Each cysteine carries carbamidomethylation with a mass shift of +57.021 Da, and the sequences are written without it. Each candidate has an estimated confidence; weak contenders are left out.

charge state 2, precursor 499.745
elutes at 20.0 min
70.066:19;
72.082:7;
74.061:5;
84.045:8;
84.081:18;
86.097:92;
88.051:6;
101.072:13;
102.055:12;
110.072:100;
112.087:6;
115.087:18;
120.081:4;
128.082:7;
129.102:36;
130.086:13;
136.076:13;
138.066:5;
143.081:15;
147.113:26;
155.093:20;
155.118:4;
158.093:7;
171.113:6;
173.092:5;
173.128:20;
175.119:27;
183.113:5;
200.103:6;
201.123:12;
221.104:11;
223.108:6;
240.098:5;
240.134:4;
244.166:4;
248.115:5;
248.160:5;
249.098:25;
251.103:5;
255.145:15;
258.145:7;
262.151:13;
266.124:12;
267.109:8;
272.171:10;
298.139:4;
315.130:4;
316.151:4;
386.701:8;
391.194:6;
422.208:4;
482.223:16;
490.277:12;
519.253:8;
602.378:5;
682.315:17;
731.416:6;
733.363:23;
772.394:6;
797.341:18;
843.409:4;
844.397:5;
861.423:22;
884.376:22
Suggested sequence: HQNEAFPR (high, 99%)
Calculated mass: 997.4730 Da
Share of listed intensity explained: 39%
Backbone bonds with an ion: 5 of 7
Neutral mass: 997.475 Da
Residues the ladder does not order: N3-E4, A5-F6
Labelled peaks:
70.066:19 = imm. P;
72.082:7 = ?;
74.061:5 = ?;
84.045:8 = imm. E-H2O;
84.081:18 = ?;
86.097:92 = ?;
88.051:6 = ?;
101.072:13 = imm. Q;
102.055:12 = imm. E;
110.072:100 = imm. H;
112.087:6 = imm. R-NH3;
115.087:18 = ?;
120.081:4 = imm. F;
128.082:7 = ?;
129.102:36 = ?;
130.086:13 = ?;
136.076:13 = ?;
138.066:5 = ?;
143.081:15 = ?;
147.113:26 = ?;
155.093:20 = ?;
155.118:4 = ?;
158.093:7 = y1-NH3;
171.113:6 = ?;
173.092:5 = ?;
173.128:20 = ?;
175.119:27 = y1;
183.113:5 = ?;
200.103:6 = ?;
201.123:12 = ?;
221.104:11 = ?;
223.108:6 = ?;
240.098:5 = ?;
240.134:4 = ?;
244.166:4 = ?;
248.115:5 = b2-H2O;
248.160:5 = ?;
249.098:25 = b2-NH3;
251.103:5 = ?;
255.145:15 = y2-NH3;
258.145:7 = ?;
262.151:13 = ?;
266.124:12 = b2;
267.109:8 = ?;
272.171:10 = y2;
298.139:4 = ?;
315.130:4 = internal-NEA;
316.151:4 = ?;
386.701:8 = ?;
391.194:6 = ?;
422.208:4 = y7-H2O^2;
482.223:16 = ?;
490.277:12 = y4;
519.253:8 = ?;
602.378:5 = ?;
682.315:17 = ?;
731.416:6 = ?;
733.363:23 = y6;
772.394:6 = ?;
797.341:18 = ?;
843.409:4 = y7-H2O;
844.397:5 = y7-NH3;
861.423:22 = y7;
884.376:22 = ?

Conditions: Organisms in this study: Caenorhabditis elegans and Homo sapiens. The protein sample was treated with trypsin for digestion. Spectra were acquired by HCD fragmentation; the instrument was Q Exactive HF.